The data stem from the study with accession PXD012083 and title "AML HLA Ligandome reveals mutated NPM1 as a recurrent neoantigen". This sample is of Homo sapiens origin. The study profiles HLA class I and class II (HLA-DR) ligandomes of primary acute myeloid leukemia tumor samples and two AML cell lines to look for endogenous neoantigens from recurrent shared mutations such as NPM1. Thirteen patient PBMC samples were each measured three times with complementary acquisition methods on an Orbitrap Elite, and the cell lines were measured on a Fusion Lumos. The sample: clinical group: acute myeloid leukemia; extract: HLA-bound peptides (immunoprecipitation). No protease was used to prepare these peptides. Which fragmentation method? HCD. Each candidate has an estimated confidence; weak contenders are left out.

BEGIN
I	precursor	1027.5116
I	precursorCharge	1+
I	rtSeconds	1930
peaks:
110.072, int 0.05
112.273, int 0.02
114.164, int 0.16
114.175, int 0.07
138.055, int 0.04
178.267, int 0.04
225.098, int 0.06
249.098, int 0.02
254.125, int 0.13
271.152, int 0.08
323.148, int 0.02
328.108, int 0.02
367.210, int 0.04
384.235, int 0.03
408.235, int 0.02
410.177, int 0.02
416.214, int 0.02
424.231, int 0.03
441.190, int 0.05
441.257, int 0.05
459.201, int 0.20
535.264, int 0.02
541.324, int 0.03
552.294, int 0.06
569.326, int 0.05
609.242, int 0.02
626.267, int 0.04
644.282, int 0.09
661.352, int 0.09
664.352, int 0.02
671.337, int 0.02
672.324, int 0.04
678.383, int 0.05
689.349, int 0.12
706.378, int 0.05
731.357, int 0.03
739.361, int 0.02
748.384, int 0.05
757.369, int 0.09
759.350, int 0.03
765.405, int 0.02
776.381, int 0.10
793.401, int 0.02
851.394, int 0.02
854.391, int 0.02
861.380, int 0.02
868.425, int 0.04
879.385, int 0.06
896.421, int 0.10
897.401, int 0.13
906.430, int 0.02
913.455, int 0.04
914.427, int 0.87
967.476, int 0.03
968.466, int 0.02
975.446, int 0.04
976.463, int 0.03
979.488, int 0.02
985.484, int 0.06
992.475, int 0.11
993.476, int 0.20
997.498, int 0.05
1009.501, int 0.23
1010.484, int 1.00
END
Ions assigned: {"459.201": "y4", "644.282": "y6 +GQ", "757.369": "y7 +L", "913.455": "y8 +R", "271.152": "b2 +NR", "384.235": "b3 +L", "441.257": "b4 +G", "569.326": "b5 +Q", "706.378": "b6 +H", "793.401": "b7 +S", "896.421": "b8 +C", "441.190": "y4-18", "626.267": "y6-18", "739.361": "y7-18", "424.231": "b4-17", "552.294": "b5-17", "689.349": "b6-17", "776.381": "b7-17", "879.385": "b8-17", "541.324": "a5", "678.383": "a6", "868.425": "a8", "1009.501": "precursor-18", "1010.484": "precursor-17", "225.098": "internal-HS", "323.148": "internal-GQH", "328.108": "internal-HSC", "410.177": "internal-GQHS", "110.072": "immonium H"}
Shortlist:
1. NRLGQHSCL - near certain
Modified residues: none; Chemical formula: C41H70N16O13S; Monoisotopic mass: 1026.5029 Da; Precursor mass error: +1.4 ppm; Explained intensity: 53%; Bonds covered: 8 of 8; From protein: Zinc finger protein 330 (ZNF330, Q9Y3S2); Residues whose order the peaks leave open: none